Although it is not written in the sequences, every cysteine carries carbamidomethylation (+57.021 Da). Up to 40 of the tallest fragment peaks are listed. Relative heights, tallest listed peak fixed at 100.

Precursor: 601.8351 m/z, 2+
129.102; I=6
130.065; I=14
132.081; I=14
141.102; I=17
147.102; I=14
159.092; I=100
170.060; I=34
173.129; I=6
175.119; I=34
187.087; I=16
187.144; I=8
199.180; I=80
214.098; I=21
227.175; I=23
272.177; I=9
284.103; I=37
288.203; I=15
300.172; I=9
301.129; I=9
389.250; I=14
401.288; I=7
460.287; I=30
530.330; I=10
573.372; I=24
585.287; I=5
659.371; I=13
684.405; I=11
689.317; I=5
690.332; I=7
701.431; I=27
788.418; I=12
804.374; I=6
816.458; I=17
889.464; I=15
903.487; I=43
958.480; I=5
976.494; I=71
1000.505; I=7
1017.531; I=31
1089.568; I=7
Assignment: LLSTEEEIIR
Conf.: near certain, 99%
Modified residues: none | Chemical formula: C52H91N13O19 | Calculated monoisotopic mass: 1201.6554 Da | Measured neutral mass: 1201.656 Da
Ion assignments: a2+ (199.18) | y8+ (976.49) | y1+ (175.12) | b2+ (227.18) | y7+ (889.46) | y2+ (288.20) | y5+ (659.37) | y6+ (788.42) | y4+ (530.33) | y3+ (401.29) | y8-H2O+ (958.48)
Apparently also in the isolation window: WNSDQLATLR, charge 2, m/z 602.31; its peaks: b2+ (301.13) | y3+ (389.25) | y4+ (460.29) | y5+ (573.37) | y6+ (701.43) | y7+ (816.46) | y8+ (903.49) | y9+ (1017.53)

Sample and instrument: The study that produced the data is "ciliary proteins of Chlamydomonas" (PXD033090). The sample derives from Chlamydomonas reinhardtii. The sample: strain: 21gr (CC-1690, mt+); genotype: wild type; material: cilia. The digest was prepared with trypsin. Mass spectrometer Q Exactive HF, fragmentation HCD.